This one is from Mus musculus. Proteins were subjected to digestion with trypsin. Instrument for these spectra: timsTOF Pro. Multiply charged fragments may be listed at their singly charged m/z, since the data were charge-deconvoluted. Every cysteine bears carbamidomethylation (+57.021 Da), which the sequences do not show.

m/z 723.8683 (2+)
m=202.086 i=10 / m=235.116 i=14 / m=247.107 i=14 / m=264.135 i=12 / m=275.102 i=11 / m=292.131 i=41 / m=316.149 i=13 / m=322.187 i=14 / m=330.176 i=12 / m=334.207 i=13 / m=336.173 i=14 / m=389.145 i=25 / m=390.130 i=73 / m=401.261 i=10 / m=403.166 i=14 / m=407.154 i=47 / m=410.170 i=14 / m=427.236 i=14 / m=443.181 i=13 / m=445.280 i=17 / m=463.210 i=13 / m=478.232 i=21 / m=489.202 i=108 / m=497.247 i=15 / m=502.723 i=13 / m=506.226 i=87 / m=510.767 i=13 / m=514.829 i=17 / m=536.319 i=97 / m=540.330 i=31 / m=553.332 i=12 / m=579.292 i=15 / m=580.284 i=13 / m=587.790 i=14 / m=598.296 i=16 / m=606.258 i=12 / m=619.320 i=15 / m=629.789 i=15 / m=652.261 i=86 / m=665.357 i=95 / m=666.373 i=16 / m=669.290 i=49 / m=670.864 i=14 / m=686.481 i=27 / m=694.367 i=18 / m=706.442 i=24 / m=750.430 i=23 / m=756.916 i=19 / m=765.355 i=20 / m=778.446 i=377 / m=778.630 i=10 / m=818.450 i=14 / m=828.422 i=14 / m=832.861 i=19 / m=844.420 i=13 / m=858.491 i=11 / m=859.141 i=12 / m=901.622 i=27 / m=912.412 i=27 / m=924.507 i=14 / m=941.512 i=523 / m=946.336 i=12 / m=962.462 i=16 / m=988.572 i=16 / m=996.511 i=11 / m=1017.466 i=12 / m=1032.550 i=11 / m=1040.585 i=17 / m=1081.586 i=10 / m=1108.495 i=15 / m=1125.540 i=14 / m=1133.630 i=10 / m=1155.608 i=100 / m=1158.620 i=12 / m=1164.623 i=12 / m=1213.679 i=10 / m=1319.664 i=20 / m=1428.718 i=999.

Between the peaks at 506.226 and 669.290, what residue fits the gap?
Taking the difference yields 163.064, in agreement with tyrosine (Y), residue mass 163.063.

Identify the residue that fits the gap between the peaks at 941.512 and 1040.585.
The peaks are 99.073 apart, matching valine (V) with residue mass 99.068.

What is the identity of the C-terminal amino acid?
R (arginine).

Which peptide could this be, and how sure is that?
QYDVYLEK[hydroxyisobutyryl]FR
Match confidence: high

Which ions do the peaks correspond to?
y2 at 322.187, y3 at 536.319, y4 at 665.357, y5 at 778.446, y6 at 941.512, y7 at 1040.585, y8 at 1155.608, b2 at 292.131, b3 at 407.154, b4 at 506.226, b5 at 669.290, b8 at 1125.540, b2-NH3 at 275.102, b3-H2O at 389.145, b3-NH3 at 390.130, b4-NH3 at 489.202, b5-NH3 at 652.261, b6-NH3 at 765.355, a2 at 264.135, a4 at 478.232

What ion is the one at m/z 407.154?
m/z 407.154 is due to b3, that is, the first 3 residues (QYD), charge 1+.

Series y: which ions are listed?
y2, y3, y4, y5, y6, y7 and y8.

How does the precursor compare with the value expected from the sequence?
+2.0 ppm, based on a calculated m/z of 723.8668.

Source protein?
Clusterin-associated protein 1 (Cluap1, Q8R3P7), residues 255 to 264.